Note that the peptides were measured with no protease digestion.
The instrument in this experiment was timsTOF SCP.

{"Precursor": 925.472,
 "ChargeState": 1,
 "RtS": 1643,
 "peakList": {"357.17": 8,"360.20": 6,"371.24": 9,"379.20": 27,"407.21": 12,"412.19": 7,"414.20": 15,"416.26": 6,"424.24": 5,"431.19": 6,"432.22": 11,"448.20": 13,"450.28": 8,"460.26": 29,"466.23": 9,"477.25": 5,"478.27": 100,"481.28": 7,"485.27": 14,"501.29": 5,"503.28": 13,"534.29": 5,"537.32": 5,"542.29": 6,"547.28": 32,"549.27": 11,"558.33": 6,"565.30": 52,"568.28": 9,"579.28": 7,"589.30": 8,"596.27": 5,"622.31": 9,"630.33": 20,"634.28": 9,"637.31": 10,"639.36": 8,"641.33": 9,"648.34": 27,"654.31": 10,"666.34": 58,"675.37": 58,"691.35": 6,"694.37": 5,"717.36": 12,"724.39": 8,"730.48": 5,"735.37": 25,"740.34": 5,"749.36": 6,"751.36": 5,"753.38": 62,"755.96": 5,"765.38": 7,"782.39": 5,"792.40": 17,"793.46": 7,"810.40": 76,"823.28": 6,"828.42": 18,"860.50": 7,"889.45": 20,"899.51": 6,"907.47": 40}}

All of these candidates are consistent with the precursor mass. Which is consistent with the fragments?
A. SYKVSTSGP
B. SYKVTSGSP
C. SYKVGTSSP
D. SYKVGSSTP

A, peptide SYKVSTSGP.

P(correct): 0.99
Assignments: 448.20 (y5+), 547.28 (y6+), 675.37 (y7+), 379.20 (b3+), 478.27 (b4+), 565.30 (b5+), 666.34 (b6+), 753.38 (b7+), 810.40 (b8+), 460.26 (b4-H2O+), 648.34 (b6-H2O+), 735.37 (b7-H2O+), 792.40 (b8-H2O+)